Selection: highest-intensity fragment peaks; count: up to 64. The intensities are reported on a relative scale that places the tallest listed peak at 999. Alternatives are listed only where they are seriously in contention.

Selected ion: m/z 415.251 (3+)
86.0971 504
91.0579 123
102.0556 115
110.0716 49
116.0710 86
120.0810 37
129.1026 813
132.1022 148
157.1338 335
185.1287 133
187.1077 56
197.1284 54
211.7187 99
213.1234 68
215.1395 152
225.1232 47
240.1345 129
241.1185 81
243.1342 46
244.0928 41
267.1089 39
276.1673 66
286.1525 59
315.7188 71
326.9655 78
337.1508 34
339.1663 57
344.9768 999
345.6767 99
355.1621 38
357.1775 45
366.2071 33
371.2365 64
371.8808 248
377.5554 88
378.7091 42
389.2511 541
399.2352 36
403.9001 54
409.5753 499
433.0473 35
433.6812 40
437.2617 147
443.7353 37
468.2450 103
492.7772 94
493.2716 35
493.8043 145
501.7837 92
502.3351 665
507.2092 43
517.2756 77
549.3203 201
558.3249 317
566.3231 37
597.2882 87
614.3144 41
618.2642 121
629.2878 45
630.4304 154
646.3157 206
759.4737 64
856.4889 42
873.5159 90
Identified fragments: 86.10 is immonium L/I | 102.06 is immonium E | 132.10 is y1 | 197.13 is internal-IT-H2O | 215.14 is internal-IT | 225.12 is internal-EL-H2O | 240.13 is b2-H2O | 241.12 is b2-NH3 | 243.13 is internal-EL | 244.09 is internal-NE | 315.72 is y5++ | 339.17 is internal-ELN-H2O | 357.18 is internal-ELN | 371.24 is y3-H2O | 389.25 is y3 | 409.58 is precursor-NH3+++ | 437.26 is y7++ | 468.25 is b4-NH3 | 493.80 is y8++ | 502.34 is y4 | 549.32 is y9-H2O++ | 558.32 is y9++ | 597.29 is b5-NH3 | 614.31 is b5 | 630.43 is y5 | 759.47 is y6 | 856.49 is y7-NH3 | 873.52 is y7
Suggested sequence: KELNEKITRL, 0.99
PTMs: none | Bonds covered: 8 of 9 | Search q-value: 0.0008 | From protein: Desmoplakin (DSP, P15924) | Position in protein: 1105-1114 | Species: Homo sapiens | Residues whose order the peaks leave open: T8-R9

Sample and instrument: The sample was prepared from Homo sapiens. Conditions of this sample: strain: HAP1; material: cultured cells; extract: HLA class I immunopeptides (W6/32 immunoprecipitation). The samples were not digested with a protease. These are HCD spectra acquired on Q Exactive HF.